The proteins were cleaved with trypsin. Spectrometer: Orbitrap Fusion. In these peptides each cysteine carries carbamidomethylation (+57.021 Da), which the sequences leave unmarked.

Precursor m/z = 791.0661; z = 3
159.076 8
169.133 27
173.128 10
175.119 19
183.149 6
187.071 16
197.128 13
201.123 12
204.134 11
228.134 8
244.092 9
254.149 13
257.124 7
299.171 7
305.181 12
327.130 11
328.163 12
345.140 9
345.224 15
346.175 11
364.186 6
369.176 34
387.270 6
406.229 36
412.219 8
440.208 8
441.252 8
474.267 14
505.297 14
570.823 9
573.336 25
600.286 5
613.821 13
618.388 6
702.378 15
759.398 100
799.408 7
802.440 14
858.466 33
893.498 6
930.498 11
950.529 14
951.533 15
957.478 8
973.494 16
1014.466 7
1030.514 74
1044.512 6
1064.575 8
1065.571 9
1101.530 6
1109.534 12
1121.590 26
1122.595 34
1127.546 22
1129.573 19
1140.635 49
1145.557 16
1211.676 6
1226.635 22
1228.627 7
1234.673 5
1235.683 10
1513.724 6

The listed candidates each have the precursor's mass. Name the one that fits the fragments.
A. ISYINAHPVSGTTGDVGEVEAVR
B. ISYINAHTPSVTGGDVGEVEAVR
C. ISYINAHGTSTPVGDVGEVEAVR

Answer: C (ISYINAHGTSTPVGDVGEVEAVR).

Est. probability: 99%
Identified fragments:
159.08,internal GT
169.13,internal PV-CO
173.13,a2
175.12,y1
197.13,internal PV
201.12,b2
228.13,internal IN
254.15,internal PVG
299.17,internal INA
345.22,y3
346.18,b3-H2O
364.19,b3
369.18,internal PVGD
474.27,y4
573.34,y5
613.82,y12²⁺
702.38,y6
759.40,y7
799.41,b7
858.47,y8
957.48,b9
973.49,y9
1030.51,y10
1044.51,b10
1127.55,b11-H2O
1129.57,y11
1145.56,b11
1226.64,y12
1513.72,b15
Likely co-fragmented peptide: GEGTLGNGGAFLVTTGK/2 at m/z 789.91, with b2 187.07, y2 204.13, b3 244.09, y3 305.18, b4 345.14, y4 406.23, y5 505.30, y10 950.53, y11 1064.58, y12 1121.59, y13 1234.67